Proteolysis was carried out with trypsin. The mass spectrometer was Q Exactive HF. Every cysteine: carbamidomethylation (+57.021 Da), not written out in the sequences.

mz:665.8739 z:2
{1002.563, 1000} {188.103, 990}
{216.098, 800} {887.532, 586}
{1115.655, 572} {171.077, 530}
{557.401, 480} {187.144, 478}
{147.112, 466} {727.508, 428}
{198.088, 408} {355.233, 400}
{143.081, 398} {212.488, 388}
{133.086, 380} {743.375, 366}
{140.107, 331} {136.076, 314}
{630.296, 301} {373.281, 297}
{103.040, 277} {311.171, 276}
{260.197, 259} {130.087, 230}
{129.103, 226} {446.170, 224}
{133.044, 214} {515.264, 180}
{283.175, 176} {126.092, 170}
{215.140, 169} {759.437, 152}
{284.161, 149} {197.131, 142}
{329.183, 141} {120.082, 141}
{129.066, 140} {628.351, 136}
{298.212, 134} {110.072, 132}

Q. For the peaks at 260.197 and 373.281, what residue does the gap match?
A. The residue matching the gap of 113.084 is leucine or isoleucine (L/I), residue mass 113.084.

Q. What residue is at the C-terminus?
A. It is lysine (K).

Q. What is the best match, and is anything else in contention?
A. NTLDCGLK(+56.03)ILK
Estimated confidence: very likely

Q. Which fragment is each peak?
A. y1 = 147.112, y2 = 260.197, y3 = 373.281, y4 = 557.401, y6 = 727.508, y7 = 887.532, y8 = 1002.563, y9 = 1115.655, b2 = 216.098, b3 = 329.183, y1-18 = 129.103, y1-17 = 130.087, b2-18 = 198.088, b3-18 = 311.171, a2 = 188.103, internal TL-28 = 187.144, internal TL-18 = 197.131, internal TL = 215.140, internal LK(+56.03) = 298.212, internal GLK(+56.03) = 355.233, internal LDCG = 446.170, internal CGLK(+56.03) = 515.264, imm. C(cam) = 133.044